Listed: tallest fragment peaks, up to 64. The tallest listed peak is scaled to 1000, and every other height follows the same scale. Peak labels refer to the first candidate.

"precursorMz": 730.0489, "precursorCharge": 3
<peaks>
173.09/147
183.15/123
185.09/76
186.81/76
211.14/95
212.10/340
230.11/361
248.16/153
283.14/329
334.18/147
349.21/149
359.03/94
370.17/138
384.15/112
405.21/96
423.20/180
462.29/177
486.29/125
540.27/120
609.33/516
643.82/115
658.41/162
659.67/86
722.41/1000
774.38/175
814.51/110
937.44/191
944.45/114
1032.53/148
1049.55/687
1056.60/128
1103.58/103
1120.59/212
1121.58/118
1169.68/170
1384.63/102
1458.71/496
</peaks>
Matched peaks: 173.09 = AT internal, 212.10 = b3-H2O, 230.11 = b3, 248.16 = y2, 283.14 = b4-H2O, 334.18 = LYG internal, 349.21 = y3, 370.17 = b5-H2O, 384.15 = YGY internal, 405.21 = ALYG internal, 462.29 = y4, 609.33 = y5, 658.41 = y6-CH4SO, 722.41 = y6, 774.38 = b9-H2O, 937.44 = b10-H2O, 1032.53 = y10-NH3, 1056.60 = y11-CH4SO, 1103.58 = y11-NH3, 1120.59 = y11, 1169.68 = y12-CH4SO
Suggested sequence: GATASALYGYLAGNGVLM(ox)ITTK (probable, 90%)
PTMs: oxidation on M18; Formula: C97H158N24O31S; Monoisotopic mass: 2187.1246 Da; Mass error: +0.1 ppm; Explained intensity: 65%; Cleavages seen: 7 of 21; Protein match: SusC-like TonB-dependent receptor (Fjoh_0403, A5FMY7); Residues: 230-251; Precursor neutral mass: 2187.125 Da; Order not shown by the fragments: G1-T3, A4-L11, A12-V16, T21-K22

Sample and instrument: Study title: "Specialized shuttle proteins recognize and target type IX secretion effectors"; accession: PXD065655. The sample was sourced from Flavobacterium johnsoniae. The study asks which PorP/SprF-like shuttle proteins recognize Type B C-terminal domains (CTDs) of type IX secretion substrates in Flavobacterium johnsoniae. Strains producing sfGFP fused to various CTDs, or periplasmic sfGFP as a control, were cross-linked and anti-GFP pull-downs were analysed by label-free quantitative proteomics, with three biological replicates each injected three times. Recorded for this sample: strain: CJ1827 (streptomycin-resistant derivative of ATCC 17061); material: cell lysate; medium: Casitone Yeast Extract (CYE); extract: anti-GFP co-immunoprecipitation after DSSO cross-linking. Proteolysis: trypsin. Acquired on Q Exactive Plus. Fragment peaks have been charge-reduced to 1+ wherever their charge could be determined.